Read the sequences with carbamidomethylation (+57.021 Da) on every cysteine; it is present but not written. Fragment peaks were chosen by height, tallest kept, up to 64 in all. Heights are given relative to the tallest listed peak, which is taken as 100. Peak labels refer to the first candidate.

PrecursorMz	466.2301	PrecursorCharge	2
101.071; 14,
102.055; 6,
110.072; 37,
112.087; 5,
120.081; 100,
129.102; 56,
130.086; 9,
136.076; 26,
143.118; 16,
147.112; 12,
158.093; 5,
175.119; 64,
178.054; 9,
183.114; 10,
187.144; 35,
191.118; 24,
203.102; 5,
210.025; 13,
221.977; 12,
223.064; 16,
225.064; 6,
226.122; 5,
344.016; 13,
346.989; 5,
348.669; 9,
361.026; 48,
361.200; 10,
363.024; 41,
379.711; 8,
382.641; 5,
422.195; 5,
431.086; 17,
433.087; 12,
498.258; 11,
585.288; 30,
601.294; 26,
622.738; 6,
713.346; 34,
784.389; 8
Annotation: 175.119 -> y1; 361.200 -> y2; 498.258 -> y3; 585.288 -> y4; 713.346 -> y5; 784.389 -> y6; 158.093 -> y1-NH3; 348.669 -> y5-NH3++; 191.118 -> a2; 101.071 -> imm(Q); 110.072 -> imm(H); 112.087 -> imm(R-NH3); 120.081 -> imm(F)
Leading candidate: FAQSHWR (confidence 0.99)
PTMs: none
Molecular formula: C43H58N14O10
Bonds covered: 6 of 6
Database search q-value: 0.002
Observed mass: 930.446 Da

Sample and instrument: The peptides result from digestion with trypsin. The instrument used was Orbitrap Fusion. Note that fragments of known charge are reported as if singly charged.